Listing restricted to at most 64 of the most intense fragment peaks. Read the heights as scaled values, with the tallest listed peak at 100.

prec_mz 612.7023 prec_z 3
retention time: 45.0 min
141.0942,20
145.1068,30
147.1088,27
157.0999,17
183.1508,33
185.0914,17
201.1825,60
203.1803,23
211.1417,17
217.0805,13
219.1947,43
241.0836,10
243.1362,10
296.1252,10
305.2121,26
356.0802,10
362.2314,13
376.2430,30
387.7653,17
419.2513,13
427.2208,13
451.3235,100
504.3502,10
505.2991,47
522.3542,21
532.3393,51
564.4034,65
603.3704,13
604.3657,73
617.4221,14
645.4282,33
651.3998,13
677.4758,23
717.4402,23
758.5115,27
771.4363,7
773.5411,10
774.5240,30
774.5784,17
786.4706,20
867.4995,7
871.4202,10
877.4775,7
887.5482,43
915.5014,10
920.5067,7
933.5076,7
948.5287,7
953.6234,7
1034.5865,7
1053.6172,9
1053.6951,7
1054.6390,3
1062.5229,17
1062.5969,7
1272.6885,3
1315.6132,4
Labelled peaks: y1 at 451.3235, y2 at 564.4034, y3 at 677.4758, y4 at 774.5240, y4^2 at 387.7653, b1 at 376.2430, b2 at 505.2991, b3 at 604.3657, b4 at 717.4402, b6 at 933.5076, b9 at 1272.6885, b5-H2O at 786.4706, b6-H2O at 915.5014, intact tag at 305.2121
Proposed peptides: {"[iTRAQ8plex]-AEVLSEEPILK[iTRAQ8plex]": 0.99}
Elemental formula: C69[13C]14H142N18[15N]2O25; Monoisotopic mass: 1835.0865 Da; Bonds covered: 9 of 10; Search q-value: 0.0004; Observed mass: 1835.085 Da

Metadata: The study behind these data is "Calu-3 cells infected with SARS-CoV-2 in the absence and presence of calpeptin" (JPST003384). The sample comes from Homo sapiens. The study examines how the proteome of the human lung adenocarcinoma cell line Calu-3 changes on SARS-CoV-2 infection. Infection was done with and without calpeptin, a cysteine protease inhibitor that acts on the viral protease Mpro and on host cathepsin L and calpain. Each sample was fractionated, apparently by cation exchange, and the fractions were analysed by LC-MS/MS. The protein sample was treated with trypsin for digestion. The data come from TripleTOF 5600.